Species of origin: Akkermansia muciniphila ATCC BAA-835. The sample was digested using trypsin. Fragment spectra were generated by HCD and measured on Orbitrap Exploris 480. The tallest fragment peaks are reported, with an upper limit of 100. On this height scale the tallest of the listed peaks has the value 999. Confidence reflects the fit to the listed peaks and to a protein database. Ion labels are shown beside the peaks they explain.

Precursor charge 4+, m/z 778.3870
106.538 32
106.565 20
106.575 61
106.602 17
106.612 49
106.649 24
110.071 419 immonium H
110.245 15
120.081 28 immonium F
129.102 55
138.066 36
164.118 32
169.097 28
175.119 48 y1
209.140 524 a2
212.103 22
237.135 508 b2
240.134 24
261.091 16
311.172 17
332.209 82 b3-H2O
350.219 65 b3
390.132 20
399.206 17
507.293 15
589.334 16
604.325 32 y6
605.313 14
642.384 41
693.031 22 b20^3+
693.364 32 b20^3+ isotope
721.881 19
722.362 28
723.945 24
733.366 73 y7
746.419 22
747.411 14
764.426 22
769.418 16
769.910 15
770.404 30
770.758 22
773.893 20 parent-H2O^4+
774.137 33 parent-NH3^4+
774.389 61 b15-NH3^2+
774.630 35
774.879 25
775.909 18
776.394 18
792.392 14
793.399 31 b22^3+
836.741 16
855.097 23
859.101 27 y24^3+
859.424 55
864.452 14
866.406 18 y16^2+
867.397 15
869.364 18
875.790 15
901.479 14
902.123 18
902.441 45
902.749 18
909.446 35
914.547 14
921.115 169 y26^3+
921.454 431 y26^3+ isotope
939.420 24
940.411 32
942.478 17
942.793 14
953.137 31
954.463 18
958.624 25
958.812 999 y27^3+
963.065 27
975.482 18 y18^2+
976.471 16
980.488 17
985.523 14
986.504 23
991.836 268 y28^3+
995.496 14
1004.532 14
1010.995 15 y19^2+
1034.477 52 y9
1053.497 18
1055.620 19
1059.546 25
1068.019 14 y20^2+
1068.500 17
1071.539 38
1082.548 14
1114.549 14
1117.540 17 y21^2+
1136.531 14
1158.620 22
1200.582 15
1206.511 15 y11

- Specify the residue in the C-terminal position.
  It is arginine (R).

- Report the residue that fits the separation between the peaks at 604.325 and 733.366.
  The gap amounts to 129.041; the matching residue is glutamate (E) at residue mass 129.043.

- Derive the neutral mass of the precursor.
  In daltons, 3109.519, from (m/z − 1.00728) × 4.

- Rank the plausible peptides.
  {"HVIGENARVNAFANALARGDWDEAGVAMR": 0.99}

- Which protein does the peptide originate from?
  Galactokinase (Amuc_0969, B2UQR6), residues 272 to 300.